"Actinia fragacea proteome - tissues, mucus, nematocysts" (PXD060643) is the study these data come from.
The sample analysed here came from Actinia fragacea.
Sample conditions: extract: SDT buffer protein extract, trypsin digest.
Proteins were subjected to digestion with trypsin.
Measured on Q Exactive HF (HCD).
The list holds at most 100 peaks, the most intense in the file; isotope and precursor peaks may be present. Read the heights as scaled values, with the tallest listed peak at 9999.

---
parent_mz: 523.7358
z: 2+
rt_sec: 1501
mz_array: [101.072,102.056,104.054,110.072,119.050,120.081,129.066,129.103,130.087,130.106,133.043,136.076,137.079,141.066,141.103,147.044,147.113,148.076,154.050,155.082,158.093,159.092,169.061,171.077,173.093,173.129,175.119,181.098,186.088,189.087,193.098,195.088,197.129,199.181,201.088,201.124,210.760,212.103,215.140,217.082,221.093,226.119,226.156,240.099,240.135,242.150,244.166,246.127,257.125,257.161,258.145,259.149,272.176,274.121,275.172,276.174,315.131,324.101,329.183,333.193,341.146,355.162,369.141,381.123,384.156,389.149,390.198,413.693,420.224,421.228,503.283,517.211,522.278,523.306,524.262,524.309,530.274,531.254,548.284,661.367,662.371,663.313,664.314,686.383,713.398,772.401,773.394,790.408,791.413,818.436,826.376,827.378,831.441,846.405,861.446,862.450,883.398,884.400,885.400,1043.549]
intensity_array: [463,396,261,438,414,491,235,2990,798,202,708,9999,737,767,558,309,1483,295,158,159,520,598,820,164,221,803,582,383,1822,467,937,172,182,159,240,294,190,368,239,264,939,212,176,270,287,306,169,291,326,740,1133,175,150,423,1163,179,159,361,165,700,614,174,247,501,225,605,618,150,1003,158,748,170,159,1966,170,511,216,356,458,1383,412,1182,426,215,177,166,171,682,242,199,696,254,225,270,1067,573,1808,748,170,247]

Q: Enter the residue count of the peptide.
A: It contains 8 residues.

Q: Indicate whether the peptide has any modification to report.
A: Yes. Reportable: carbamidomethylation on C5.

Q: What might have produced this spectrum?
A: YGYDC[Carbamidomethyl]LQK
Confidence: 0.99

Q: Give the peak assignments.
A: imm Q at 101.072; y1-H2O at 129.103; y1-NH3 at 130.087; y1-H2O iso1 at 130.106; imm C(cam) at 133.043; imm Y at 136.076; imm Y iso1 at 137.079; y1 at 147.113; a2 at 193.098; b2 at 221.093; y2-H2O at 257.161; y2-NH3 at 258.145; y2-NH3 iso1 at 259.149; y2 at 275.172; y2 iso1 at 276.174; b3 at 384.156; int DC[Carbamidomethyl]L at 389.149; y6++ at 413.693; int DC[Carbamidomethyl]LQ at 517.211; y4-H2O at 530.274; y4-NH3 at 531.254; y4 at 548.284; y5 at 663.313; y5 iso1 at 664.314; y6 at 826.376; y6 iso1 at 827.378; y7 at 883.398; y7 iso1 at 884.400; y7 iso2 at 885.400
Probably mixed in: ANAELQSWK, 2+, precursor 523.77. Ions: b2 at 186.088; b3 at 257.125; y2 at 333.193; y3 at 420.224; y5 at 661.367; y6 at 790.408; y7 at 861.446